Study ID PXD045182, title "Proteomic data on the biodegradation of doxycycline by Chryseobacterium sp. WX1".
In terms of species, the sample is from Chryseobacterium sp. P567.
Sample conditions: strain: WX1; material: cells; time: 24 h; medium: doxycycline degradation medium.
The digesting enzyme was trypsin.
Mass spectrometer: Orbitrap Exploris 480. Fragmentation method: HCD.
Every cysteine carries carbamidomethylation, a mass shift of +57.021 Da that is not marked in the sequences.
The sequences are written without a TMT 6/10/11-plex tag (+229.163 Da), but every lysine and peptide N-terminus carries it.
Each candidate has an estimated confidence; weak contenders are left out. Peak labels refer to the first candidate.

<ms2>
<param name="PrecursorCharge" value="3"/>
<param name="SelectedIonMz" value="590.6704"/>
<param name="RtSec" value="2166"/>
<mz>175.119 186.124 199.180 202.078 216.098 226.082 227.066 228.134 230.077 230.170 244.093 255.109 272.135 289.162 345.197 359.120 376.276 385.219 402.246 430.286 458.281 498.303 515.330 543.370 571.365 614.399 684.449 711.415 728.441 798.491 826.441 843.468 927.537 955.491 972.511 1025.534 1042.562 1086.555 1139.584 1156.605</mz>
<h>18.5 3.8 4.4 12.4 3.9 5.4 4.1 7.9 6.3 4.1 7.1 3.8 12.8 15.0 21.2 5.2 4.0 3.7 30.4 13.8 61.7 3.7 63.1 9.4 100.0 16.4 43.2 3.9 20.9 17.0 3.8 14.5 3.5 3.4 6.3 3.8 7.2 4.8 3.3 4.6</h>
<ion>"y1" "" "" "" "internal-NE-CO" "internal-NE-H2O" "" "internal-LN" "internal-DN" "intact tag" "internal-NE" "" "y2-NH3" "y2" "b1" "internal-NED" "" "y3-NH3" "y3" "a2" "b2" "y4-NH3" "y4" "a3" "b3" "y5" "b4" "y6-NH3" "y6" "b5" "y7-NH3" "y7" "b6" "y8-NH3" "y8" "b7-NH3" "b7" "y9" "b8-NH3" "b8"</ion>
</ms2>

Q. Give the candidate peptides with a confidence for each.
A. DIILNEDNVLINR - high

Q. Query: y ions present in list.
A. y1, y2, y3, y4, y5, y6, y7, y8 and y9.